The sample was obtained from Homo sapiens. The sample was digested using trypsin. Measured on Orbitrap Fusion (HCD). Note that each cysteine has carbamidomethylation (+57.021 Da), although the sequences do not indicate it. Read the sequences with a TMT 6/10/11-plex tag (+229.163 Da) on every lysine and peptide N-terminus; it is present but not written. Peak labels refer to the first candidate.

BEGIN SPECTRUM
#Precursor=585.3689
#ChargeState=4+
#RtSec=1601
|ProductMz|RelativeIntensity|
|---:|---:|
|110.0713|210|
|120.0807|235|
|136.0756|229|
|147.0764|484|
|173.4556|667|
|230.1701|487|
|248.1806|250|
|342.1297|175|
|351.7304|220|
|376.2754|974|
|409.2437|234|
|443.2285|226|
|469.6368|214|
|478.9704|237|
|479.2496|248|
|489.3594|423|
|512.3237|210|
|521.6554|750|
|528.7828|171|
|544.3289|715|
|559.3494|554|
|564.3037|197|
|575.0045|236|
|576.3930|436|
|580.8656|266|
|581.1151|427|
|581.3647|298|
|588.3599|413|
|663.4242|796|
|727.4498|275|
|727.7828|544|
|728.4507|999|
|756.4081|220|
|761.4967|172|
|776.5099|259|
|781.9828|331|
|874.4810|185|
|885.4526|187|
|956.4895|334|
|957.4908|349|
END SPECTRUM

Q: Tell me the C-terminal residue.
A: Lysine [K].

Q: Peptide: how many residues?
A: Its length is 12 residues.

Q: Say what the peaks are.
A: 376.2754 (y1+), 663.4242 (y4+), 521.6554 (b7+++), 559.3494 (b8+++), 230.1701 (intact tag), 576.3930 (y3+), 581.1151 (precursor-NH3++++), 489.3594 (y2+), 588.3599 (b9+++), 781.9828 (b7++), 581.3647 (precursor-NH3++++ iso1), 580.8656 (precursor-H2O++++), 776.5099 (y5+), 478.9704 (b6+++), 120.0807 (F immonium), 409.2437 (b3++), 351.7304 (b2++), 761.4967 (y9++)

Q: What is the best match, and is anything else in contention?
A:
1. KDDKLFQLSSLK	99%

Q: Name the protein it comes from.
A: Fibrous sheath-interacting protein 2 (FSIP2, Q5CZC0), residues 5622 to 5633.

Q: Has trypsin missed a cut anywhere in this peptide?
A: The peptide has 2, after K1 and K4.